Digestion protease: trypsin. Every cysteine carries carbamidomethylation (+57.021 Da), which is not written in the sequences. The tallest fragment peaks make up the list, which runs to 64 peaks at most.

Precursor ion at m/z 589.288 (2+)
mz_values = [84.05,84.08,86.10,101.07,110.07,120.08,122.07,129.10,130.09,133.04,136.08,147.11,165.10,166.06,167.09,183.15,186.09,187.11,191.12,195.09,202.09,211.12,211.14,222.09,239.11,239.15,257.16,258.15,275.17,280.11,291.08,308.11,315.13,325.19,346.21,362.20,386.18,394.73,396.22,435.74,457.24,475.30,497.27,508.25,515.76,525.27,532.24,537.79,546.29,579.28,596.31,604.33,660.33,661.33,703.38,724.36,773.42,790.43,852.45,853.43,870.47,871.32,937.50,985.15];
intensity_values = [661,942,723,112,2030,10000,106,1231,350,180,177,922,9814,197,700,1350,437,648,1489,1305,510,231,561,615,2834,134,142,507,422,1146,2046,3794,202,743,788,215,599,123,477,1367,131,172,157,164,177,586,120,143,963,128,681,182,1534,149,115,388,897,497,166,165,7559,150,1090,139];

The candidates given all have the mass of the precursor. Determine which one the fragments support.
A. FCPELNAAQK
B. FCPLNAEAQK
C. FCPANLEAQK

Choose B, FCPLNAEAQK.

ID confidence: 99%
Labelled peaks: 84.05 immonium E-H2O, 84.08 immonium K-NH3, 86.10 immonium L/I, 101.07 immonium Q, 120.08 immonium F, 129.10 y1-H2O+, 130.09 y1-NH3+, 133.04 immonium C(cam), 147.11 y1+, 183.15 PL-CO internal, 186.09 NA internal, 211.14 PL internal, 257.16 y2-H2O+, 258.15 y2-NH3+, 275.17 y2+, 280.11 a2+, 308.11 b2+, 315.13 NAE internal, 325.19 PLN internal, 346.21 y3+, 396.22 PLNA internal, 435.74 y8++, 515.76 y9++, 525.27 PLNAE internal, 546.29 y5+, 596.31 PLNAEA internal, 660.33 y6+, 773.42 y7+, 870.47 y8+
Further peaks fit a co-eluting peptide: THFSVELSQK [z=2] - 239.11 b2+, 362.20 y3+, 386.18 b3+, 604.33 y5+, 790.43 y7+, 937.50 y8+